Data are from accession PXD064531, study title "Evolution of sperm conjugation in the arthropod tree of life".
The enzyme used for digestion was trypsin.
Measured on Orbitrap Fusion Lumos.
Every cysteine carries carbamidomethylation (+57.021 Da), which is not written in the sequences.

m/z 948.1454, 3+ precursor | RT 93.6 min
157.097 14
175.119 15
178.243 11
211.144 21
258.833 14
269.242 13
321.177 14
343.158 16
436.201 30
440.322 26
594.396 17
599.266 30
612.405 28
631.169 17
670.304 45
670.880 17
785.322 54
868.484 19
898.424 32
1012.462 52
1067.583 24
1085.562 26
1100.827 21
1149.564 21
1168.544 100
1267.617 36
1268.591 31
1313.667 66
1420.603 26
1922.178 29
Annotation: 321.177: y_3; 436.201: y_4; 599.266: y_5; 670.304: y_6; 785.322: y_7; 898.424: y_8; 1012.462: y_9; 1168.544: y_11; 1267.617: y_12; 440.322: b_4; 612.405: b_6; 1085.562: b_11; 1313.667: b_13; 211.144: b_2-17; 594.396: b_6-18; 1067.583: b_11-18; 157.097: int VG; 343.158: int NLD
Peptide call: KVVITAPSSDSPMYVVGVNLDAYDSSK (0.99)
Elemental formula: C125H200N30O43S
Calculated mass: 2841.4106 Da
Precursor error: +1.3 ppm
Matched intensity: 73%
Cleavages seen: 13 of 26
Order taken from the database: K1-I4, T5-A6, P7-S11, P12-M13, Y14-V15, G17-V18, S25-K27